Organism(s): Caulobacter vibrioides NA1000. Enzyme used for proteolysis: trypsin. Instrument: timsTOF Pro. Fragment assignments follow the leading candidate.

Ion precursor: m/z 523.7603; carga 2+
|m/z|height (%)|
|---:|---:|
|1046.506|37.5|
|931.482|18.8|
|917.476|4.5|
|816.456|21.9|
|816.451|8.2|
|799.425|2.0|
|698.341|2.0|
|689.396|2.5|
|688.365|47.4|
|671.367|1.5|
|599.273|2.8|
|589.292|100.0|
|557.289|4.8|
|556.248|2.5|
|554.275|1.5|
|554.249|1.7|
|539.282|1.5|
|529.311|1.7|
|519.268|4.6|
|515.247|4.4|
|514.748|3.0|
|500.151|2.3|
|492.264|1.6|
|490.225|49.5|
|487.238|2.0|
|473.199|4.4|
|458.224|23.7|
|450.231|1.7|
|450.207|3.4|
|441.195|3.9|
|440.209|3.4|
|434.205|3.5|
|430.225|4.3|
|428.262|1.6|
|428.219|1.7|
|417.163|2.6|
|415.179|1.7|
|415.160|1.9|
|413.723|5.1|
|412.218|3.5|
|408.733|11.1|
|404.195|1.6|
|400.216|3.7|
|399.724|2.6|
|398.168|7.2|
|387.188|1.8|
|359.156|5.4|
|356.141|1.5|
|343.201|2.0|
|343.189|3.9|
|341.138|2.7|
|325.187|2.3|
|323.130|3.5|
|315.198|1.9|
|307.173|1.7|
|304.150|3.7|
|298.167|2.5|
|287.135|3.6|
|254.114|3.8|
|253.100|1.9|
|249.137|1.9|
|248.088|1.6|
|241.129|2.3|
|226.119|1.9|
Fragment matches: y4 at 490.225, y5 at 589.292, y6 at 688.365, y7 at 816.456, y7++ at 408.733, y8 at 931.482, b3 at 359.156, b4 at 458.224, b5 at 557.289, y2-NH3 at 287.135, y4-NH3 at 473.199, y7-NH3 at 799.425, y7-H2O++ at 399.724, y7-NH3++ at 400.216, b4-H2O at 440.209, b4-NH3 at 441.195, b5-H2O at 539.282, precursor-H2O++ at 514.748, precursor-NH3++ at 515.247, precursor at 1046.506, internal VGEE at 415.179
Peptide candidates:
1. DDKVVGEER, confident, 99%
Mods: none
Chemical formula: C42H71N13O18
Error: +2.0 ppm
Share of listed intensity explained: 75%
From protein: Glucose / sorbosone dehydrogenase (CCNA_01575, A0A0H3C7S1)
Position in protein: 362-370
Taxon: Caulobacter vibrioides